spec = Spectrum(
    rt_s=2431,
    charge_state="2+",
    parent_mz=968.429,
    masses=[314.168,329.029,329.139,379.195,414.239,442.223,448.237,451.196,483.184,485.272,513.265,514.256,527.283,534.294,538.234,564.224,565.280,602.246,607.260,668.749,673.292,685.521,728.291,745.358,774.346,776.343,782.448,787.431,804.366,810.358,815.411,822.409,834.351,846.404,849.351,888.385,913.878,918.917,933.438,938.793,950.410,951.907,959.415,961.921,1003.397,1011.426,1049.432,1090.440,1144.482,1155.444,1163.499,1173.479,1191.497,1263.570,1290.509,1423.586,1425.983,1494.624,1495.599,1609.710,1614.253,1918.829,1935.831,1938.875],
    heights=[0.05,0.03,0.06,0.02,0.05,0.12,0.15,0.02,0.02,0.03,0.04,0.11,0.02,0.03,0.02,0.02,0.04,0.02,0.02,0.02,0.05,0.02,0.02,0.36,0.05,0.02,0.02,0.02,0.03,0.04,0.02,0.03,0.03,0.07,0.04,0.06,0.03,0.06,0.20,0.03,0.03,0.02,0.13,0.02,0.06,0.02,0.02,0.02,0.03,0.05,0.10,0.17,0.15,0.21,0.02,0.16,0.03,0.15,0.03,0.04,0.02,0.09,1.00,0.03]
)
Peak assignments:
m/z 448.237: y_3+
m/z 745.358: y_6+
m/z 846.404: y_7+
m/z 933.438: y_8+
m/z 1263.570: y_11+
m/z 1423.586: y_12+
m/z 1494.624: y_13+
m/z 804.366: y_14++
m/z 329.139: b_4+
m/z 442.223: b_5+
m/z 513.265: b_6+
m/z 673.292: b_7+
m/z 774.346: b_8+
m/z 888.385: b_9+
m/z 1003.397: b_10+
m/z 1090.440: b_11+
m/z 1191.497: b_12+
m/z 1144.482: y_10-H2O+
m/z 1173.479: b_12-H2O+
m/z 485.272: a_6+
m/z 1163.499: a_12+
m/z 959.415: prec-H2O++
m/z 1935.831: prec+
m/z 314.168: internal-AEI
Top candidate: GAAEIAC(cam)TNDSTPAELC(cam)R (0.99)
Monoisotopic mass: 1934.8462 Da; Cleavages seen: 10 of 17; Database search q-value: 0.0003; Neutral mass: 1934.843 Da

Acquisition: Digestion enzyme: trypsin. Tandem mass spectra were obtained on timsTOF Pro.